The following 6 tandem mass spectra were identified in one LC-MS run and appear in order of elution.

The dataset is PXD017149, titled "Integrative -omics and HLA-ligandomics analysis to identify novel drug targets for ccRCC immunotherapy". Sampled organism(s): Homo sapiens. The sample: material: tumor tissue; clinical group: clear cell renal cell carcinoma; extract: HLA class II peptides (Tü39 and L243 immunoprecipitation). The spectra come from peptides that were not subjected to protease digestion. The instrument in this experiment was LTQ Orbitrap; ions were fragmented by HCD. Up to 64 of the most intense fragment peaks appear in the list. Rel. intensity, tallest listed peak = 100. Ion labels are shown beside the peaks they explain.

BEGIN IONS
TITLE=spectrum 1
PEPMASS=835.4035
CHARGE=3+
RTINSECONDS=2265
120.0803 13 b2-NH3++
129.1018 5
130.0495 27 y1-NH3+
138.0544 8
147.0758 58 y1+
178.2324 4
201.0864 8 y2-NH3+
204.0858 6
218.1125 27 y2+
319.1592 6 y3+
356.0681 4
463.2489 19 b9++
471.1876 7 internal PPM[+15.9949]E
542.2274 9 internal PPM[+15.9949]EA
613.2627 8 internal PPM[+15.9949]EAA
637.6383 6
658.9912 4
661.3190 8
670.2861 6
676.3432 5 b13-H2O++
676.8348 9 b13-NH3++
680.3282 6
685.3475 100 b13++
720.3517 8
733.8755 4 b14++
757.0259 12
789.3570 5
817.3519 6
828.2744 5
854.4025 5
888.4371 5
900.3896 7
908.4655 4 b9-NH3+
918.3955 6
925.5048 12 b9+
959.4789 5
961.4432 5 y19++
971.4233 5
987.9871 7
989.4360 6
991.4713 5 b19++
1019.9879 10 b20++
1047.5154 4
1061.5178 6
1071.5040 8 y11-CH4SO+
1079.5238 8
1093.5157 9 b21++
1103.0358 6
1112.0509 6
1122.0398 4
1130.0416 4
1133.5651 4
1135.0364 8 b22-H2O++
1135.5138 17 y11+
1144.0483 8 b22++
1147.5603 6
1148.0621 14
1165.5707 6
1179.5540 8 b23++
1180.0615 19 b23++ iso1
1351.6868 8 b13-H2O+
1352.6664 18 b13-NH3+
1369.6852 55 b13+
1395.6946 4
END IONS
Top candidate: VRRGNVAGDSKNDPPM[+15.9949]EAAGFTAQ
Probability: 0.90
Modified residues: oxidation on M16
Precursor mass error: +0.5 ppm

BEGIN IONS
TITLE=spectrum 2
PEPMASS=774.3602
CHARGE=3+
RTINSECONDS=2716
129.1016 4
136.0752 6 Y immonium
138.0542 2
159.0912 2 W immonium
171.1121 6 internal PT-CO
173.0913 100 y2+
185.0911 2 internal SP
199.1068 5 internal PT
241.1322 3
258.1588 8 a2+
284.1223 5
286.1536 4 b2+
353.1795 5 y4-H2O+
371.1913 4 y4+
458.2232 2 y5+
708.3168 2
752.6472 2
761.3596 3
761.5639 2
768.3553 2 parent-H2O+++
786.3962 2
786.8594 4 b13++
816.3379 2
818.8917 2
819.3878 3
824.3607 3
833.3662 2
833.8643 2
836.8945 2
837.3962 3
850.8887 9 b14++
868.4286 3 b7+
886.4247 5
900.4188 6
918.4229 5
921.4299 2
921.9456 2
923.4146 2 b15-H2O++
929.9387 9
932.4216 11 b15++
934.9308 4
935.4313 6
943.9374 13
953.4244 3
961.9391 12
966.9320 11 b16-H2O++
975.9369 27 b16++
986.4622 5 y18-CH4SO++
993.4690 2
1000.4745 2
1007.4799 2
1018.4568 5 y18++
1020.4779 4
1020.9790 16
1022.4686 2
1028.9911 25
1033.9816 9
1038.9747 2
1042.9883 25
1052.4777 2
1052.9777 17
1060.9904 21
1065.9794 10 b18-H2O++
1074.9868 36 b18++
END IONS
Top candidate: WVPERAESRAM[+15.9949]ENQYSPTPG
Probability: 0.90
Modified residues: oxidation on M11
Precursor mass error: +1.9 ppm
Protein match: Complement component C1q receptor (CD93, Q9NPY3)

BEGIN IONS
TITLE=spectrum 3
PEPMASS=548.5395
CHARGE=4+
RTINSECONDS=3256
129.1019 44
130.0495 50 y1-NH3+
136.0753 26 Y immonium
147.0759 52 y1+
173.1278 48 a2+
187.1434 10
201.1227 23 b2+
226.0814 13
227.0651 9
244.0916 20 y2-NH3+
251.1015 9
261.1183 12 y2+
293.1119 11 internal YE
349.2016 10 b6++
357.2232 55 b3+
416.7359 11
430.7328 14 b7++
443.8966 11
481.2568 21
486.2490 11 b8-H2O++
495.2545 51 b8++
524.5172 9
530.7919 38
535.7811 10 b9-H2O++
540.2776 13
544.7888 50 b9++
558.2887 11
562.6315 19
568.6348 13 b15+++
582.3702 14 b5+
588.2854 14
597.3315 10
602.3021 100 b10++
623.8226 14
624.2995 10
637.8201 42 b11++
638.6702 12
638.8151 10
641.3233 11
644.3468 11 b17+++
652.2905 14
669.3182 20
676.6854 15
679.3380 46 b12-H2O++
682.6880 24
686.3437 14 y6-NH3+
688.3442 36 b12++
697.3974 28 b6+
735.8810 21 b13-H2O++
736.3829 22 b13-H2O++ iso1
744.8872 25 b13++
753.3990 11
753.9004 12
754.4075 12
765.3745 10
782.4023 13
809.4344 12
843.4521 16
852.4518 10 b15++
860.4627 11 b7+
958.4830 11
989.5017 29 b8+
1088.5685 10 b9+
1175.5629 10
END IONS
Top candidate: SLRPKDYEVDATLKSLNNQ
Probability: 0.99
Modified residues: none
Precursor mass error: +0.4 ppm
Protein match: Collagen alpha-2(I) chain (COL1A2, P08123)

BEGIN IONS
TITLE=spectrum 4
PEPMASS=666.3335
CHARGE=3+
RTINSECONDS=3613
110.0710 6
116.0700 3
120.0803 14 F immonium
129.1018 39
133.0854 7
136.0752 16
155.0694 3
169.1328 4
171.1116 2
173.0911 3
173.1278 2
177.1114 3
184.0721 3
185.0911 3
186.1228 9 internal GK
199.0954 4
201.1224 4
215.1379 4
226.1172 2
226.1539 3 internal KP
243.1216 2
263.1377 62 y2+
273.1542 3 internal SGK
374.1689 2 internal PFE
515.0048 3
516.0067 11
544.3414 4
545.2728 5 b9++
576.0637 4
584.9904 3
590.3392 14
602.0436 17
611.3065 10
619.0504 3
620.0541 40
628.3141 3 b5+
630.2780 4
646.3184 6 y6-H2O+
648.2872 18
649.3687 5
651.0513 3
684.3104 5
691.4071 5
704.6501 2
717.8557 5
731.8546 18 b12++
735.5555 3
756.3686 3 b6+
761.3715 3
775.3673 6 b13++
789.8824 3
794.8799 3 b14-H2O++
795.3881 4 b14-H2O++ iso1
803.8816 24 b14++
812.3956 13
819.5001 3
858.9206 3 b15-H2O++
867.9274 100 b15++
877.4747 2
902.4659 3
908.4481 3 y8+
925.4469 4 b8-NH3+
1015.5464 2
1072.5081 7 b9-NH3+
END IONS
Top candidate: GREERQSVFPFESGKPF
Probability: 0.90
Modified residues: none
Precursor mass error: -0.8 ppm
Protein match: Galectin-3 (LGALS3, P17931)

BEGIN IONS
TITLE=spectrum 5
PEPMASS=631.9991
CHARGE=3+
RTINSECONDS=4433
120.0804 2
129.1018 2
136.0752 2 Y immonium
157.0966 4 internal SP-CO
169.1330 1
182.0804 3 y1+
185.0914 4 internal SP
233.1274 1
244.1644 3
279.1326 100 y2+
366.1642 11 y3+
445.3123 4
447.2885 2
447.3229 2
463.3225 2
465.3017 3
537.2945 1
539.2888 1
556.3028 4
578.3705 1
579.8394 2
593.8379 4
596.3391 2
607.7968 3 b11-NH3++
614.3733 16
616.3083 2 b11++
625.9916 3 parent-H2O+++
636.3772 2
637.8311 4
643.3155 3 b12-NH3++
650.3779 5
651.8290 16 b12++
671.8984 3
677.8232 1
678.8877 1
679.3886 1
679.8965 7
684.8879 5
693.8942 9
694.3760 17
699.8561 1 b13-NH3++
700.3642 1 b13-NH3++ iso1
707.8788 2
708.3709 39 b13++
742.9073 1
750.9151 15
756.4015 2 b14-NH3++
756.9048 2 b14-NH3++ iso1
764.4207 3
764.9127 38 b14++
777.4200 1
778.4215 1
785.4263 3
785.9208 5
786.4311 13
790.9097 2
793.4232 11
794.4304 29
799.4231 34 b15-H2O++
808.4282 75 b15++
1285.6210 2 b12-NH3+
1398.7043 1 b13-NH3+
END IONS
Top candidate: NDSGPRRYTIAALLSPY
Probability: 0.90
Modified residues: none
Precursor mass error: +0.5 ppm
Protein match: Transthyretin (TTR, P02766)

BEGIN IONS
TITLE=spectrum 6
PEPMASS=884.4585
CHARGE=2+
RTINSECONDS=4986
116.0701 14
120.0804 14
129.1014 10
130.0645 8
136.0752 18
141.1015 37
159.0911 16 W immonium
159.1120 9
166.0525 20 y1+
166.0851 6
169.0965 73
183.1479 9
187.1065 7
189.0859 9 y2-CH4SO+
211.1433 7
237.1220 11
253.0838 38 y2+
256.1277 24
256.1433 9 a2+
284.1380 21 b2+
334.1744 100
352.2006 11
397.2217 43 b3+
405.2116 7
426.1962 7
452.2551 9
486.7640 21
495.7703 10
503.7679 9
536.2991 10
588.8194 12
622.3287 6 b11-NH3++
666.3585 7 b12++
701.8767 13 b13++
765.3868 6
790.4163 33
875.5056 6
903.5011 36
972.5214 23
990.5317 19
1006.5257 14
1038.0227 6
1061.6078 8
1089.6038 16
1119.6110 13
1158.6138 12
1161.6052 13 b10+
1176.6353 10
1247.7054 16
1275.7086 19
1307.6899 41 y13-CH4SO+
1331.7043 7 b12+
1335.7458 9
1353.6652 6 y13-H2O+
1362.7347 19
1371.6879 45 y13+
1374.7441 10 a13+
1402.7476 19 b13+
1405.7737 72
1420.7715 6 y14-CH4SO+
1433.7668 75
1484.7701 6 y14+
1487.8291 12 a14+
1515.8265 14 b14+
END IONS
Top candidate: WPIPGERIPDVAALSM[+15.9949]
Probability: 0.90
Modified residues: oxidation on M16
Precursor mass error: -0.1 ppm
Protein match: Renin receptor (ATP6AP2, O75787)